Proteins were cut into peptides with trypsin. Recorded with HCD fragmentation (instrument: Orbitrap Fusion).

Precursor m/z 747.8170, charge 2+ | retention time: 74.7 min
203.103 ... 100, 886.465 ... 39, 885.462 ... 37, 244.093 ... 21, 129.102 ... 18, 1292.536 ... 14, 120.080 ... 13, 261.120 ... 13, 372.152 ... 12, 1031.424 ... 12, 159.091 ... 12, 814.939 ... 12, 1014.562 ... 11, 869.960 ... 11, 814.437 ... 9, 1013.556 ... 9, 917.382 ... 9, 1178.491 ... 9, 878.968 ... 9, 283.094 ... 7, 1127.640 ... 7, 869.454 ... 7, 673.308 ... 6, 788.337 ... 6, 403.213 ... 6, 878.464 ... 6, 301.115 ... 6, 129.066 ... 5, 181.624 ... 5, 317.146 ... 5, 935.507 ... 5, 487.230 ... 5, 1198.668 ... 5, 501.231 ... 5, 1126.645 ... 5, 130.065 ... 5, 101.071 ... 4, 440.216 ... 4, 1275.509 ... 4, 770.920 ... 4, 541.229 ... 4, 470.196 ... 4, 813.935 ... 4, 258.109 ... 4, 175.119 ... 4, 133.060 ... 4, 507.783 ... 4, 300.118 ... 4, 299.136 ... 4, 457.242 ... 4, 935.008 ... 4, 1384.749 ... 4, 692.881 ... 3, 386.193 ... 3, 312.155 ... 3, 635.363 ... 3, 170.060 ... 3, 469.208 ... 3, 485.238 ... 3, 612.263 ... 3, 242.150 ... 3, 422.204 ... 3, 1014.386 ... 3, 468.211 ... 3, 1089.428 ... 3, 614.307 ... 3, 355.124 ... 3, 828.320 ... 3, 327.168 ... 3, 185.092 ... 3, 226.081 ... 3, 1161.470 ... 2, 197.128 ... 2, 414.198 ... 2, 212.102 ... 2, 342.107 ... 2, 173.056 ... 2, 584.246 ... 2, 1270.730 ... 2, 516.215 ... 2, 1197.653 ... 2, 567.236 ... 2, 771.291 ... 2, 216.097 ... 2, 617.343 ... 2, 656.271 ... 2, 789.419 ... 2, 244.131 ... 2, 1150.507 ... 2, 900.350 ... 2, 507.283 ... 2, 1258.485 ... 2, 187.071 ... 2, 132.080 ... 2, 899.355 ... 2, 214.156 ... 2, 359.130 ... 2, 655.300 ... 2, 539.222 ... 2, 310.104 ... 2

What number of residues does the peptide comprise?
Peptide length = 12 residues.

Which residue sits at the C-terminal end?
Serine (S).

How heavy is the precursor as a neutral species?
The expression (m/z − 1.00728) × 2 evaluates to 1493.619 Da.

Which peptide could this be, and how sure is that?
WGDKWDENFNPS (99%)

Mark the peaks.
- 203.103: y2
- 317.146: y3
- 487.230: b4
- 673.308: b5
- 788.337: b6
- 917.382: b7
- 1031.424: b8
- 516.215: b8²⁺
- 1178.491: b9
- 1292.536: b10
- 185.092: y2-H2O
- 299.136: y3-H2O
- 300.118: y3-NH3
- 655.300: b5-H2O
- 900.350: b7-NH3
- 1161.470: b9-NH3
- 1275.509: b10-NH3
- 120.080: imm(F)
- 159.091: imm(W)

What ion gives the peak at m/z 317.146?
m/z 317.146 represents y3, namely the last 3 residues (NPS), charge 1+.